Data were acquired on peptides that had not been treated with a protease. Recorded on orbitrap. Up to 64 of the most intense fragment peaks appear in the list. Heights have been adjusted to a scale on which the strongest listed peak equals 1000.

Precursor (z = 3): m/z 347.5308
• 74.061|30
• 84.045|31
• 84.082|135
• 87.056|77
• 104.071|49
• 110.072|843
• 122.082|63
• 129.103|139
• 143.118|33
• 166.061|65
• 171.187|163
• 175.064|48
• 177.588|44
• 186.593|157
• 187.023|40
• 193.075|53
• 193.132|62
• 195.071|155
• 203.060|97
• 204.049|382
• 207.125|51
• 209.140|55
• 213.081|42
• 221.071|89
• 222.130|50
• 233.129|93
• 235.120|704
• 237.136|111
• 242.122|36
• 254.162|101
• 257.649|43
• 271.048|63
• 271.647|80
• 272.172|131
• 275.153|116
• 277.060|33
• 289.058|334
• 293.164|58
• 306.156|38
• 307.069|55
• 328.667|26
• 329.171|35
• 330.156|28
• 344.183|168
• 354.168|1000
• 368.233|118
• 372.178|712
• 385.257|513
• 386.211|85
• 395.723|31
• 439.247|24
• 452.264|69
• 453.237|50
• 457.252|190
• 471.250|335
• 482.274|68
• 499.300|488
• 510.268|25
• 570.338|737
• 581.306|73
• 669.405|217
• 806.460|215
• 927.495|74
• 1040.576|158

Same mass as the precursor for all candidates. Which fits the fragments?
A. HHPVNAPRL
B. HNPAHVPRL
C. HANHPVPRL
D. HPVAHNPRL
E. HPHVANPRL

E
How many b and y ions does each candidate match? 9 for A, 4 for B, 4 for C, 8 for D and 13 for E.

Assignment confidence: very strong, 99%
Interpreted peaks: {"354.168": "b3-H2O", "110.072": "imm. H", "570.338": "y5", "372.178": "b3", "235.120": "b2", "385.257": "y3", "499.300": "y4", "471.250": "b4", "669.405": "y6", "806.460": "y7", "344.183": "a3", "1040.576": "prec", "186.593": "b3²⁺", "368.233": "y3-NH3", "237.136": "internal HV", "254.162": "internal PR", "271.647": "b5²⁺", "87.056": "imm. N", "452.264": "y8²⁺", "482.274": "y4-NH3", "193.132": "y3²⁺", "209.140": "internal HV-CO", "207.125": "a2", "453.237": "b4-H2O", "177.588": "b3-H2O²⁺", "328.667": "b6²⁺"}